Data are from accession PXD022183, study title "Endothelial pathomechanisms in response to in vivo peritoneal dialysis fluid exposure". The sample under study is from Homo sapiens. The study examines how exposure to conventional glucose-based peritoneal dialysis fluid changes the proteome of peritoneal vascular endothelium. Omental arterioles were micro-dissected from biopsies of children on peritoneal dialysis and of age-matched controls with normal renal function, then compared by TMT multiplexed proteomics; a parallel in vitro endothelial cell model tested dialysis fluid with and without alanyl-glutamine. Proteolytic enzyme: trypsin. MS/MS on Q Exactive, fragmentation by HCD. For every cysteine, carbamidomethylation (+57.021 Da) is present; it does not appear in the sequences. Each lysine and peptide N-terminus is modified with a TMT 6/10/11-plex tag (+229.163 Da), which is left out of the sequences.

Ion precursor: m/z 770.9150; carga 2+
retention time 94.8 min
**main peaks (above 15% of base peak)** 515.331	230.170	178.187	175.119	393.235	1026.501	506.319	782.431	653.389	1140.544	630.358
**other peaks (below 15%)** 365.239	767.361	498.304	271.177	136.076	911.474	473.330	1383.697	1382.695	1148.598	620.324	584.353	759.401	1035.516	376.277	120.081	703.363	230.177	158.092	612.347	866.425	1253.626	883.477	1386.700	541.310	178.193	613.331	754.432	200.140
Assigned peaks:
| m/z | ion |
|---|---|
| 175.12 | y1 |
| 515.33 | y4 |
| 630.36 | y5 |
| 759.40 | y6 |
| 1035.52 | y8 |
| 1148.60 | y9 |
| 393.24 | b1 |
| 506.32 | b2 |
| 653.39 | b3 |
| 782.43 | b4 |
| 911.47 | b5 |
| 1026.50 | b6 |
| 1140.54 | b7 |
| 1253.63 | b8 |
| 158.09 | y1-17 |
| 271.18 | y2-17 |
| 498.30 | y4-17 |
| 612.35 | y5-18 |
| 613.33 | y5-17 |
| 365.24 | a1 |
| 754.43 | a4 |
| 883.48 | a5 |
| 120.08 | Imm-F |
| 136.08 | Imm-Y |
| 230.17 | intact tag |
Best match: YLFEEDNLLR
Posterior probability: 99%
Elemental formula: C68[13C]4H110N15[15N]O21
Monoisotopic mass: 1539.8136 Da
Share of listed intensity explained: 75%
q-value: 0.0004
Protein match: Matrilin-2 (MATN2, O00339)
Species: Homo sapiens
Measured neutral mass: 1539.815 Da